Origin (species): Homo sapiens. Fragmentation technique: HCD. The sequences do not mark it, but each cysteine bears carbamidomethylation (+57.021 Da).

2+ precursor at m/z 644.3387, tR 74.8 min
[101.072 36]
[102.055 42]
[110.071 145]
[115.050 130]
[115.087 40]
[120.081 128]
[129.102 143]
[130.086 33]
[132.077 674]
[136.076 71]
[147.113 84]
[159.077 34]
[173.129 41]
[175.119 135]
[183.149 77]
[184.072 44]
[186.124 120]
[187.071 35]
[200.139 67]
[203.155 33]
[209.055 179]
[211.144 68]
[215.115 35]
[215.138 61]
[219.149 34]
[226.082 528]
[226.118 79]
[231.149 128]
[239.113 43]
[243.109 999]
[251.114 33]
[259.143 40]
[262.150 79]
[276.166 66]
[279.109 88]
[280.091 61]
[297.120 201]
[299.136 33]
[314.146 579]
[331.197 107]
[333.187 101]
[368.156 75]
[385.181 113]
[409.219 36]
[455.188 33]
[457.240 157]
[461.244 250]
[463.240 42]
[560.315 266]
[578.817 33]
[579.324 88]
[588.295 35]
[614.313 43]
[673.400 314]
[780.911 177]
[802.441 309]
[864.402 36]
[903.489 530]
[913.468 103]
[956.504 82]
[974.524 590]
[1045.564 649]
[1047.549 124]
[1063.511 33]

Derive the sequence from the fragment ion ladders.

Converting the precursor at m/z 644.3387 (2+) to neutral mass gives 1286.663 Da.

Series: y; read from: C-terminus; start: water plus a proton (19.018):
y1 175.119: +156.101 = R
y2 262.150: +87.031 = S
y3 333.187: +71.037 = A
y4 461.244: +128.057 = Q
y5 560.315: +99.071 = V
y6 673.400: +113.085 = L/I
y7 802.441: +129.041 = E
y8 903.489: +101.048 = T
y9 974.524: +71.035 = A
y10 1045.564: +71.040 = A
Interval from the last y ion to the full peptide (MH+): 242.11 = possibly N + Q (order not shown)

The b ladder begins at 1.007 (a proton) and is read from the N-terminus:
b2 243.109: +242.102 = possibly N + Q (order not shown)
b3 314.146: +71.037 = A
b4 385.181: +71.035 = A

From these steps alone: [242.102]AATELVQASR. Mass does not tell L from I, so L stands for either.

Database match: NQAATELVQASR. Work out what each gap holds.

NQ weighs 242.102, for the gap of 242.102.
Calculated mass 1286.658 Da; observed 1286.663 Da.

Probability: 99%
Peak annotations:
mz,ion
101.07,immonium Q
102.06,immonium E
159.08,int AS
175.12,y1
215.12,a2
226.08,b2-NH3
243.11,b2
262.15,y2
297.12,b3-NH3
314.15,b3
333.19,y3
368.16,b4-NH3
385.18,b4
461.24,y4
560.32,y5
673.40,y6
802.44,y7
903.49,y8
974.52,y9
1045.56,y10